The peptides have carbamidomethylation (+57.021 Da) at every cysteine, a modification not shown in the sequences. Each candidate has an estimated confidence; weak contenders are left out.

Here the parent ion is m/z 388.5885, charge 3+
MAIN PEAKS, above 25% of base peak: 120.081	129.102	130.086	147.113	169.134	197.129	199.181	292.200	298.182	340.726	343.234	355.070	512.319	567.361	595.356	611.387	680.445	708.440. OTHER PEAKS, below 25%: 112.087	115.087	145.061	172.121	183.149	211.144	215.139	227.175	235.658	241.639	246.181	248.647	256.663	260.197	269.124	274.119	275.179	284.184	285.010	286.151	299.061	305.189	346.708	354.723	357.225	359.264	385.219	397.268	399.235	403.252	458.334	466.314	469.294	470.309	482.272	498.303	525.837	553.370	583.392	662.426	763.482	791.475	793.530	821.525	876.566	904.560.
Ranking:
* LLERVPIPVK (prob. 99%)
Formula: C55H98N14O13
Monoisotopic mass: 1162.7438 Da
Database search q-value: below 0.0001
Protein match: U5 small nuclear ribonucleoprotein 200 kDa helicase (Snrnp200, Q6P4T2)
Observed mass: 1162.744 Da
Residues the ladder does not order: E3-R4
Annotated peaks: 112.087 imm(R-17); 129.102 y1-18; 130.086 y1-17; 147.113 y1; 172.121 y3^2+; 199.181 a2; 227.175 b2; 246.181 y2; 256.663 b4^2+; 343.234 y3; 354.723 b6^2+; 385.219 int(ERV); 399.235 int(LER); 466.314 int(RVPI); 469.294 y8^2+; 482.272 int(ERVP); 498.303 int(LERV); 512.319 b4; 525.837 y9^2+; 553.370 y5; 583.392 a5; 611.387 b5; 680.445 a6; 708.440 b6; 793.530 a7; 821.525 b7

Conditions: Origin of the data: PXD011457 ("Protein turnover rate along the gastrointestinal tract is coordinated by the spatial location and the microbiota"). The sample analysed here came from Mus musculus. Conditions of this sample: fraction: SAX fraction pH 11. Digestion: trypsin. Fragmentation was carried out by HCD.